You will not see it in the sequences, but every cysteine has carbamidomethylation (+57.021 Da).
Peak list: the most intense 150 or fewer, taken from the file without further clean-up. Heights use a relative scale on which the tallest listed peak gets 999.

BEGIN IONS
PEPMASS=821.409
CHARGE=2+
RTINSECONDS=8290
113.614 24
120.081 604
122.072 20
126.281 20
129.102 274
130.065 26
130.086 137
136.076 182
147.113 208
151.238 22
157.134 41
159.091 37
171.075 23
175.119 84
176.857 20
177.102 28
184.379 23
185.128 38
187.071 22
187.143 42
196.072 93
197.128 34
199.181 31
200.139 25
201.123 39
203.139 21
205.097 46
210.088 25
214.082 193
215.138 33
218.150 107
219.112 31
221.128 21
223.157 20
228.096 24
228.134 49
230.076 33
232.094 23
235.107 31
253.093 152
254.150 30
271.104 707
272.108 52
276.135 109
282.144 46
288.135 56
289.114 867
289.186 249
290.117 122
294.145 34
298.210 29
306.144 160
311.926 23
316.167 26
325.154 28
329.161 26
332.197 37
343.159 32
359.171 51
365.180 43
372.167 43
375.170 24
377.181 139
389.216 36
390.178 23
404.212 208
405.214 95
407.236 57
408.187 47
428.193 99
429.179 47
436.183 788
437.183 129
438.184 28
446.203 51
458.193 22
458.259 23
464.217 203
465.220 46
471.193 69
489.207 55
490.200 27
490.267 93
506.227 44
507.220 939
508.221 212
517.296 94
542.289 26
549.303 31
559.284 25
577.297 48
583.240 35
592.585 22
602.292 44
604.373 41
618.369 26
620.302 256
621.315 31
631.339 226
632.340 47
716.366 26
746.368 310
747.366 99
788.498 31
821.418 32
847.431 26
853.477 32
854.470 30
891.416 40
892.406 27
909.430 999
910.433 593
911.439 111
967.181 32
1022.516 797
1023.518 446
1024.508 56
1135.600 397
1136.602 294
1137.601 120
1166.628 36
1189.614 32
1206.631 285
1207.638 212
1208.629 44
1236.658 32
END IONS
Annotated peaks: y1 at 147.113 | y2 at 218.150 | y3 at 289.186 | y4 at 404.212 | y5 at 517.296 | y6 at 631.339 | y7 at 746.368 | y8 at 909.430 | y9 at 1022.516 | y10 at 1135.600 | y11 at 1206.631 | b2 at 232.094 | b3 at 289.114 | b4 at 436.183 | b5 at 507.220 | b6 at 620.302 | y1-H2O at 129.102 | y1-NH3 at 130.086 | y2-H2O at 200.139 | y2-NH3 at 201.123 | y8-H2O at 891.416 | y8-NH3 at 892.406 | y11-NH3 at 1189.614 | b2-H2O at 214.082 | b3-H2O at 271.104 | b5-H2O at 489.207 | b6-H2O at 602.292 | a4 at 408.187 | int. AL-CO at 157.134 | int. GF-CO at 177.102 | int. AL at 185.128 | int. DA at 187.071 | int. GF at 205.097 | int. FA at 219.112 | int. NL at 228.134 | int. DN at 230.076 | int. GFA at 276.135 | int. TGF-H2O at 288.135 | int. ALI at 298.210 | int. TGF at 306.144 | int. FAL at 332.197 | int. DNL at 343.159 | int. TGFA at 377.181 | int. GFAL at 389.216 | int. IYDN at 506.227 | imm F at 120.081 | imm Y at 136.076 | b3-H2O iso1 at 272.108 | b3 iso1 at 290.117 | y4 iso1 at 405.214 | b4 iso1 at 437.183 | b4 iso2 at 438.184 | b5 iso1 at 508.221 | y6 iso1 at 632.340 | y7 iso1 at 747.366 | y8 iso1 at 910.433 | y8 iso2 at 911.439 | y9 iso1 at 1023.518 | y10 iso1 at 1136.602 | y10 iso2 at 1137.601 | y11 iso1 at 1207.638
Likeliest peptide: (+43.01)-STGFALIYDNLDAAK, 90%
Calculated mass: 1640.8046 Da | Intensity explained: 83% | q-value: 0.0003 | Protein match: 40S ribosomal protein S24 (NEMVEDRAFT_v1g244934, A7SFM1) | Location: 70-84 | Taxon: Nematostella vectensis | Precursor neutral mass: 1640.803 Da | Order not fixed by the main ion series: S1-T2

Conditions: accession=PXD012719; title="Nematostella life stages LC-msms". The sample originates from Nematostella vectensis. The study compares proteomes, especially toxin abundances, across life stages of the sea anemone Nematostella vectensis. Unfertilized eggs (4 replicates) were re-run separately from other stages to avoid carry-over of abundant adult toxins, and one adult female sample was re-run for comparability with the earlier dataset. Cleaved with trypsin. Precursors were fragmented using HCD; instrument: Q Exactive.